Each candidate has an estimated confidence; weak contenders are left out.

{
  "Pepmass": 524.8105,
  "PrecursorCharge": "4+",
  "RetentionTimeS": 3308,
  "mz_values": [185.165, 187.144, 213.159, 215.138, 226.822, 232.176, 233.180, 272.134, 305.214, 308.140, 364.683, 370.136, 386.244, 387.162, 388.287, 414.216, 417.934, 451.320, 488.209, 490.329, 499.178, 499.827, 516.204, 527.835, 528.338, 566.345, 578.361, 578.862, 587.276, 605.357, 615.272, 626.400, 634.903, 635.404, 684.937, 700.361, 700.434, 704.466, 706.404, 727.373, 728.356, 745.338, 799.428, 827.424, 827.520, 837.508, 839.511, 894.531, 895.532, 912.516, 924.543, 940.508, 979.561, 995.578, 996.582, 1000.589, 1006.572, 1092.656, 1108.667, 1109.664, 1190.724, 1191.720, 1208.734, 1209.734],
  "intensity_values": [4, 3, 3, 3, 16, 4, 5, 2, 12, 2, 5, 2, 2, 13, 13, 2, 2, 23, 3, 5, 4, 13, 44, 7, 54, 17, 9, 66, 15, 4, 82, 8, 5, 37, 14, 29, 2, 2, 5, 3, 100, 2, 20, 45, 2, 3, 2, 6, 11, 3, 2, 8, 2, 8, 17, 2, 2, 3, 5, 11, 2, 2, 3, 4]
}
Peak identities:
VI-CO internal 185.165
LT-CO internal 187.144
VI internal 213.159
LT internal 215.138
b2 272.134
tag ion 305.214
b5 2+ 308.140
b6 2+ 364.683
b3-NH3 370.136
y5 3+ 386.244
b3 387.162
b7 2+ 414.216
y1 451.320
a4 488.209
GK[TMTpro] internal 490.329
b4-NH3 499.178
y3 2+ 499.827
b4 516.204
y4 2+ 528.338
y2 566.345
y5 2+ 578.862
a5 587.276
GK[TMTpro]D internal 605.357
b5 615.272
y6-H2O 2+ 626.400
y6 2+ 635.404
y7 2+ 684.937
a6 700.361
LTGK[TMTpro] internal 704.466
TGK[TMTpro]D internal 706.404
b6 728.356
a7 799.428
b7 827.424
a8 912.516
b8 940.508
Potential peptides: {"RDDEVIVLTGK[TMTpro]DK[TMTpro]": 0.99}
Mods: a TMTpro tag on K11 and a TMTpro tag on K13 | Elemental formula: C79[13C]14H160N20[15N]4O29 | Share of listed intensity explained: 81% | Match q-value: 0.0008 | Measured neutral mass: 2095.213 Da | Order taken from the database: R1-D2

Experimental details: Proteins were proteolysed with trypsin. MS instrument: Orbitrap Fusion Lumos.